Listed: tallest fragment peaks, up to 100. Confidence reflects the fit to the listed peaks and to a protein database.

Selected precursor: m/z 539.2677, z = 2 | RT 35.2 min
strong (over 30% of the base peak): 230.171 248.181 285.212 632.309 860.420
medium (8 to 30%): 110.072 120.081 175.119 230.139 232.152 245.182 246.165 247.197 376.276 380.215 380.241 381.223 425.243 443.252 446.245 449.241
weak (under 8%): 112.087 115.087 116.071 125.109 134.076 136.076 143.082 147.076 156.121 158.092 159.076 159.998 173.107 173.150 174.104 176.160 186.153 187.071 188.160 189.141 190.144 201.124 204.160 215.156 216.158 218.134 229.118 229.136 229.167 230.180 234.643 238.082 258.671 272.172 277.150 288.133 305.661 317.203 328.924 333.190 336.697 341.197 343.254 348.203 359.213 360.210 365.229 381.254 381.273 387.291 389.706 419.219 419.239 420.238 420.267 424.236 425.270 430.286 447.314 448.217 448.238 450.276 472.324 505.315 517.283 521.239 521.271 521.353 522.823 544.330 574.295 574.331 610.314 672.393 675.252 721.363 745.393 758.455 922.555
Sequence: [+229.1629]-SEADIDAAG
Confidence: near certain, 99%
Mods: a TMT 6/10/11-plex tag on the N-terminus
Bond coverage: 7 of 8
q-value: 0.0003
Annotation:
- y2 +AG, 147.076
- b1 +[+229.1629]-S, 317.203
- b2 +E, 446.245
- b3 +A, 517.283
- b4 +D, 632.309
- b5 +I, 745.393
- b6 +D, 860.420
- whole tag, 230.171

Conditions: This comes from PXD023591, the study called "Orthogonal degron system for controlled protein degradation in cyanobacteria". The biological source of the sample is Synechococcus elongatus PCC 7942 = FACHB-805. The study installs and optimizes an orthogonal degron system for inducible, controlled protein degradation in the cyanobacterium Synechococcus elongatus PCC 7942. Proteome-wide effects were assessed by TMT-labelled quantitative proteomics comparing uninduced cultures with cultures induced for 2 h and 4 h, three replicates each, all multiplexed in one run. Recorded for this sample: strain: PCC 7942; method: TMT labelling, nanoLC-MS/MS Q Exactive HF-X, HCD DDA; mixed conditions: uninduced, 2 h induced, 4 h induced degron system (3 replicates each). The enzyme used for digestion was trypsin.